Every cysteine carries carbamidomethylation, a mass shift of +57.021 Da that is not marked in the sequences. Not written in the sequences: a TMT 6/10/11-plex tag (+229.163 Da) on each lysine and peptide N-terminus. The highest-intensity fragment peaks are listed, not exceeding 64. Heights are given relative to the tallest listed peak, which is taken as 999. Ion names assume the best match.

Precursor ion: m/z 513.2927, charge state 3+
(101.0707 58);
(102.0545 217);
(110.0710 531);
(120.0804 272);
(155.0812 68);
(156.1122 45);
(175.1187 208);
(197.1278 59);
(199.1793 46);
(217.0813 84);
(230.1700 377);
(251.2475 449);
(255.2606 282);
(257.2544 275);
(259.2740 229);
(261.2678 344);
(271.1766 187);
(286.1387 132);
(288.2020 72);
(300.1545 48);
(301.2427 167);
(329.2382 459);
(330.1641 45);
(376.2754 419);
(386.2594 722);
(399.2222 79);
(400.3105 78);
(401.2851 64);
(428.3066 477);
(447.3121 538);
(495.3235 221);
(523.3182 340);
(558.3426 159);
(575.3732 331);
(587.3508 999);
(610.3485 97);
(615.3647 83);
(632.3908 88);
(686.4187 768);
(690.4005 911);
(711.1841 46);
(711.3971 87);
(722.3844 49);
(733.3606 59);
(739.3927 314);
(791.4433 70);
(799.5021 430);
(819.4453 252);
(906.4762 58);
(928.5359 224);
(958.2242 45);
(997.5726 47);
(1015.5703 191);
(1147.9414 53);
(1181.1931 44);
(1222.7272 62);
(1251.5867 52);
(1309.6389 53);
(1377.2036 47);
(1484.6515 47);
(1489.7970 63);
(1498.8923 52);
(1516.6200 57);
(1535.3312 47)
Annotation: y1 +K (376.2754), y2 +A (447.3121), y4 +GQ (632.3908), b1 +V (329.2382), b2 +V (428.3066), b3 +F (575.3732), b4 +D (690.4005), b5 +E (819.4453), b6 +S (906.4762), y3-NH3 (558.3426), y4-NH3 (615.3647), a1 (301.2427), a2 (400.3105), a5 (791.4433), Imm-Q (101.0707), Imm-E (102.0545), Imm-F (120.0804), tag ion (230.1700)
Plausible peptides:
* VVFDESGQAK, confident
PTMs: only the fixed ones
Precursor error: +0.6 ppm
Matched intensity: 37%
Bond coverage: 8 of 9
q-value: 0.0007
Precursor neutral mass: 1536.856 Da

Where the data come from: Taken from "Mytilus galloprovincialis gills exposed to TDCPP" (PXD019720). Species sampled: Mytilus galloprovincialis. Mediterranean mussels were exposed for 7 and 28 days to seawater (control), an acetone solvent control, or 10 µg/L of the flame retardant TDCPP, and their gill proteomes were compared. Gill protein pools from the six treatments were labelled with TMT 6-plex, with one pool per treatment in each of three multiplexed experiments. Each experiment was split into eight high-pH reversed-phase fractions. Sample details: run type: fraction series; material: gills; mixed conditions: control, solvent control (acetone) and TDCPP 10 µg/L at 7 and 28 days; extract: high pH reversed-phase peptide fraction; fraction: fraction 4. Enzyme: trypsin. Spectrometer: LTQ Orbitrap Elite.